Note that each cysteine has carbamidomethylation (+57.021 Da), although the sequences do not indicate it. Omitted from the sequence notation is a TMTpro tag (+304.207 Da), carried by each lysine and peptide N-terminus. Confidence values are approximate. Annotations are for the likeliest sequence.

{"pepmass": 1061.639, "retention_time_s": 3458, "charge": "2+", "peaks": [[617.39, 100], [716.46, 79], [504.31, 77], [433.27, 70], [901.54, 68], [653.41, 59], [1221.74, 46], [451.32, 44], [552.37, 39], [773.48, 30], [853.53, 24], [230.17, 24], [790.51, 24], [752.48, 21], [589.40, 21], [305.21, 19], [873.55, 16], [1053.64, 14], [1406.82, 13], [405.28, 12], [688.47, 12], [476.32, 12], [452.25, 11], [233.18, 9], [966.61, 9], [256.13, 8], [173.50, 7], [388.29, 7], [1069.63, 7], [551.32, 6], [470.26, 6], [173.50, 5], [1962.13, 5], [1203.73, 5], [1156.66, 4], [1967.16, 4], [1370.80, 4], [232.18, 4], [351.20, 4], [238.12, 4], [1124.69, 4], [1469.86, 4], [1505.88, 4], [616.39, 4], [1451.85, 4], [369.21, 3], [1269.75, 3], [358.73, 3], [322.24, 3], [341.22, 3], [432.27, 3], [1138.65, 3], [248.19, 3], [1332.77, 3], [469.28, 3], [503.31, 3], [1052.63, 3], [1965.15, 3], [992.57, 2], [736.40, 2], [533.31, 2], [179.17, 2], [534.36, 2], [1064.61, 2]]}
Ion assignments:
617.39  b3
716.46  b4
504.31  b2
433.27  b1
901.54  b6
653.41  y3
1221.74  y9
451.32  y1
552.37  y2
773.48  b5
853.53  y5
752.48  y4
589.40  a3
305.21  cleaved tag
873.55  a6
1053.64  y7
1406.82  y11
405.28  a1
688.47  a4
476.32  a2
966.61  y6
256.13  int(PAS)
1069.63  b8
470.26  int(PASLT)
1203.73  y9-H2O
1156.66  b9
1370.80  b11
238.12  int(PAS-H2O)
1124.69  y8
1469.86  b12
1505.88  y12
1451.85  b12-H2O
369.21  int(PASL)
1269.75  b10
341.22  int(ALVG)
1138.65  b9-H2O
1332.77  y10-NH3
1052.63  precursor-H2O^2+
534.36  y2-H2O
Call: QALVGQPASLTVTTK - firm
Modified residues: only the fixed ones; Chemical formula: C82[13C]14H166N20[15N]4O28; Share of listed intensity explained: 85%; Cleavages seen: 14 of 14; From protein: Tripartite motif-containing protein 3 (Trim3, O70277)

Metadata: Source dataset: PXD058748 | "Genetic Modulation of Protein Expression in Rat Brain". Sampled organism(s): Rattus norvegicus. Experimental condition: material: whole brain. The proteins underwent trypsin digestion. These are HCD spectra acquired on Orbitrap Fusion.